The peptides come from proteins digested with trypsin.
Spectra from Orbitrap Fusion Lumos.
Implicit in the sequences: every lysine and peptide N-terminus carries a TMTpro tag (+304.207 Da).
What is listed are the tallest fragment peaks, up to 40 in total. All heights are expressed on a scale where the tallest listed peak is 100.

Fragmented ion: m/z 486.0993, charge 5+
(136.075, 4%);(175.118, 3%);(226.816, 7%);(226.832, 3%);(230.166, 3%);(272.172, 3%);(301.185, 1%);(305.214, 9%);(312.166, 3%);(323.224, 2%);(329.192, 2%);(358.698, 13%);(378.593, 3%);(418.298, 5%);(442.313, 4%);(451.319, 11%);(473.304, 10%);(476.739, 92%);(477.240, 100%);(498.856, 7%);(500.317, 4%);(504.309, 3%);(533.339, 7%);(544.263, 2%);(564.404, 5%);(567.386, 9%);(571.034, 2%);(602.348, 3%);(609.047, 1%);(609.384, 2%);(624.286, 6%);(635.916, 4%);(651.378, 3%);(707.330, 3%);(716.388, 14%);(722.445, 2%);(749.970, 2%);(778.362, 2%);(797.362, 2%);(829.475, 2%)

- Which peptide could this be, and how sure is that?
  #1 PAENIVEVHHLKK (99%)

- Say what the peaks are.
  y1 (451.319) | y2^2 (442.313) | y3^2 (498.856) | y4^2 (567.386) | y4^3 (378.593) | y5^2 (635.916) | y7^2 (749.970) | y7^3 (500.317) | y8^3 (533.339) | y9^3 (571.034) | y10^3 (609.047) | b2 (473.304) | b3 (602.348) | b4 (716.388) | b5 (829.475) | intact tag (305.214) | y10^3 M+1 (609.384)

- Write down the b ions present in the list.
  b2, b3, b4 and b5.

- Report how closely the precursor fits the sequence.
  Expected m/z 486.0998; deviation -1.1 ppm.

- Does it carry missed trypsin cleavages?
  The number of missed sites is 1: after K12.

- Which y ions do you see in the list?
  y1, y2, y3, y4, y5, y7, y8, y9 and y10.